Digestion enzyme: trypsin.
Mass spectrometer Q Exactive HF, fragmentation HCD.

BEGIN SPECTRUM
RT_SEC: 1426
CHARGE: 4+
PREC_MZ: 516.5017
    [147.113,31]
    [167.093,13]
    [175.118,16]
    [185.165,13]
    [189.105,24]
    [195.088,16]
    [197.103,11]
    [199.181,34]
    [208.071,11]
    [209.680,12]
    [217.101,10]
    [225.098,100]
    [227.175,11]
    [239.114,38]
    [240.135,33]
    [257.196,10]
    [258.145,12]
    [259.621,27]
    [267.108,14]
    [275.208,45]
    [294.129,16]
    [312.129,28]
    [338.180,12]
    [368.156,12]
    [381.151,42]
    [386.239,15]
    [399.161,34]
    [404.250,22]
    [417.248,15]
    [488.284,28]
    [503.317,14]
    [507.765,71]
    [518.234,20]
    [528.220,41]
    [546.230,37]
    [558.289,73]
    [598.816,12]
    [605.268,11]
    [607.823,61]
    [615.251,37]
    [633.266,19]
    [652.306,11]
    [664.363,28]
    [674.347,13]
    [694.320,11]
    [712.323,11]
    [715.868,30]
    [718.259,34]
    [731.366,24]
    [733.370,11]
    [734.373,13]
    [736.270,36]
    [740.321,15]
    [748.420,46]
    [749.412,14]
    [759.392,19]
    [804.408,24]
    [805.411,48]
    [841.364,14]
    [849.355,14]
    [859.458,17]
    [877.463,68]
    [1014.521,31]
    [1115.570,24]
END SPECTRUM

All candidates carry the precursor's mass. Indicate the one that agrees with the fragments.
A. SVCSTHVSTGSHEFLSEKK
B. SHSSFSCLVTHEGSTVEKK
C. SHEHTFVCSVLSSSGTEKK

The peptide is SHSSFSCLVTHEGSTVEKK (B).

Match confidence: 99%
Fragment matches: 147.113 is y1, 275.208 is y2, 404.250 is y3, 503.317 is y4, 748.420 is y7, 877.463 is y8, 1014.521 is y9, 507.765 is y9++, 1115.570 is y10, 558.289 is y10++, 607.823 is y11++, 664.363 is y12++, 715.868 is y13++, 759.392 is y14++, 225.098 is b2, 312.129 is b3, 399.161 is b4, 546.230 is b5, 633.266 is b6, 736.270 is b7, 849.355 is b8, 257.196 is y2-H2O, 386.239 is y3-H2O, 859.458 is y8-H2O, 598.816 is y11-H2O++, 381.151 is b4-H2O, 528.220 is b5-H2O, 615.251 is b6-H2O, 718.259 is b7-H2O, 197.103 is a2, 518.234 is a5, 605.268 is a6, 189.105 is internal CL-CO, 217.101 is internal CL, 239.114 is internal TH, 240.135 is internal EK-H2O, 258.145 is internal EK, 267.108 is internal HE, 338.180 is internal VTH, 368.156 is internal THE